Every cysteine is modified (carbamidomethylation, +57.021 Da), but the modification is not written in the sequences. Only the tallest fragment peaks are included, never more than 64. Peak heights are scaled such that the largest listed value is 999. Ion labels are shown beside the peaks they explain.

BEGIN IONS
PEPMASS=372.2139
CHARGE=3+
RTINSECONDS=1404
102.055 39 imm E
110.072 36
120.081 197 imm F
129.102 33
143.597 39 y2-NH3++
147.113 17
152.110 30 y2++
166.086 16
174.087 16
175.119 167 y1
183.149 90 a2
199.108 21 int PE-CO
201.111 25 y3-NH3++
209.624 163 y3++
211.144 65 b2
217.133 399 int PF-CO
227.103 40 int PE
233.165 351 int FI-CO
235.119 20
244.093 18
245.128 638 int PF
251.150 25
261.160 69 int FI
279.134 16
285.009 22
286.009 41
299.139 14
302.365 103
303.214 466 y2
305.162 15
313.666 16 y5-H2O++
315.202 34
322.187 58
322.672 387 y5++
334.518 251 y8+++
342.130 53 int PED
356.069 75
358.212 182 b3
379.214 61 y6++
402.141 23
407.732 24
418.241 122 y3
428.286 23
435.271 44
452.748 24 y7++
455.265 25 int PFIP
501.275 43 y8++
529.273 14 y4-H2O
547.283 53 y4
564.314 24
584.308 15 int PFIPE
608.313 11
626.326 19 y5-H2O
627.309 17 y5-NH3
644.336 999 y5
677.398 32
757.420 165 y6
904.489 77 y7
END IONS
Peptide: LPFIPEDKR, high, 99%
Modifications: none
Formula: C52H83N13O14
Calculated monoisotopic mass: 1113.6182 Da
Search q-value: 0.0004
Species: Legionella pneumophila
Neutral mass: 1113.620 Da
Order not shown by the fragments: none

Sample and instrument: The sample originates from Legionella pneumophila. Protein digestion was performed with trypsin. Spectra were acquired by HCD fragmentation; the instrument was Q Exactive.